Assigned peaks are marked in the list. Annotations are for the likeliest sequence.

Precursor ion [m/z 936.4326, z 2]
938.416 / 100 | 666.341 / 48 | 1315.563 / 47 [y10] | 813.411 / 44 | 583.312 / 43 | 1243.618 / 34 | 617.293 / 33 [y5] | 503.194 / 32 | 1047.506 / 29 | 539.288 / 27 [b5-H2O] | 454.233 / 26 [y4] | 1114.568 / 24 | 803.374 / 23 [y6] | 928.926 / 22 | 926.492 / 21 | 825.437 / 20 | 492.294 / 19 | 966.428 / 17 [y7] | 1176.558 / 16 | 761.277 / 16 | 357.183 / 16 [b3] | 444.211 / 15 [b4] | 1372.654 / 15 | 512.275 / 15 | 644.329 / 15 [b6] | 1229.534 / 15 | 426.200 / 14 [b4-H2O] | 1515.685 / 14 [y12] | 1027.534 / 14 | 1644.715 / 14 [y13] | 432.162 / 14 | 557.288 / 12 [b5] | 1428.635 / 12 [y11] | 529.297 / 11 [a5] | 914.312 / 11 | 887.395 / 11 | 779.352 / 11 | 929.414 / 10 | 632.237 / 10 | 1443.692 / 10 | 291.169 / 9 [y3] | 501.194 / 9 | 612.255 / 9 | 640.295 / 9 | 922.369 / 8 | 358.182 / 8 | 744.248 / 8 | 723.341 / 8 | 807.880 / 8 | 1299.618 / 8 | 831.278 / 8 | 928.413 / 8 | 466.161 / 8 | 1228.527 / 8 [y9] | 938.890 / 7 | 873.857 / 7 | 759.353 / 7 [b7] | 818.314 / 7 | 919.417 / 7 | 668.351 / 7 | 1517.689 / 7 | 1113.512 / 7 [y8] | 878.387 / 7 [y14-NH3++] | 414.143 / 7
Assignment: VQESISDFYWYYSGK, firm
PTMs: none
Theoretical neutral mass: 1870.8414 Da
Share of listed intensity explained: 31%
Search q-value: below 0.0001
Neutral mass: 1870.851 Da
Order not shown by the fragments: V1-Q2, S13-K15

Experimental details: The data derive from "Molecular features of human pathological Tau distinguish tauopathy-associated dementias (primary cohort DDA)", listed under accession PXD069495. The biological material was derived from Homo sapiens. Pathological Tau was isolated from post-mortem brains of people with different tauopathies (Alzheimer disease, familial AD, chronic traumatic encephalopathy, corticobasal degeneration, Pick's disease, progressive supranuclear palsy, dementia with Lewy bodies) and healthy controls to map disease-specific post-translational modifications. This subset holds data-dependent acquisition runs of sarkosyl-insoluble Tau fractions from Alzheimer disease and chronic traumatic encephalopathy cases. Experimental condition: material: cerebral cortex; clinical group: chronic traumatic encephalopathy; extract: sarkosyl-insoluble fraction. For digestion, trypsin was used. Acquisition instrument: timsTOF Pro.